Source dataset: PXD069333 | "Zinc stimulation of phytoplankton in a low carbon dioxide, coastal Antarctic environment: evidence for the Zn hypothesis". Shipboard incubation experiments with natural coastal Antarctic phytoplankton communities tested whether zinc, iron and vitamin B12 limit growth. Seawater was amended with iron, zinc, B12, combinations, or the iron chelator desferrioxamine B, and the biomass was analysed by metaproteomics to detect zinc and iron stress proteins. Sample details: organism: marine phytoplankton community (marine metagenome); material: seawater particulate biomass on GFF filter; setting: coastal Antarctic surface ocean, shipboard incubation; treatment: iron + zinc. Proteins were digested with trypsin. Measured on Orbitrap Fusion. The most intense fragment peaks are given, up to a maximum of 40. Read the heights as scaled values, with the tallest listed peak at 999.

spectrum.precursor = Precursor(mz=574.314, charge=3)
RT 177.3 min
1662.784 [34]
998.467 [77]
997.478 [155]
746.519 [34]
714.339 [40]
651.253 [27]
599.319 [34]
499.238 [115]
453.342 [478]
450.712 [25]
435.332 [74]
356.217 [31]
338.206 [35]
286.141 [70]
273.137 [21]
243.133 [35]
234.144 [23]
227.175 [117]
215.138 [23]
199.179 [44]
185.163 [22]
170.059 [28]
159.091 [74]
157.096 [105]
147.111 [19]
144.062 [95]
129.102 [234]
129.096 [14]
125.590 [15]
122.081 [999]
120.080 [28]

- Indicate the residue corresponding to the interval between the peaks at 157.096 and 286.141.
  The interval measures 129.045 and matches glutamate (E), residue mass 129.043.

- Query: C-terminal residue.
  Lysine, written K.

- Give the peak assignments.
  147.111	y1 +K
234.144	y2 +S
599.319	y5 +HDI
714.339	y6 +D
450.712	y7 2+ +W
997.478	y8 +P
499.238	y8 2+
157.096	b2 +GV
286.141	b3 +E
129.102	a2
338.206	internal ELL-H2O
356.217	internal ELL
651.253	internal PWDHD
159.091	imm. W

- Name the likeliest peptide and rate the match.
  1. GVELLLVPWDHDISK [99%]

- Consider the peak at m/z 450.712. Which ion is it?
  That's y7 2+ at m/z 450.712, in other words the last 7 residues (WDHDISK), charge 2+.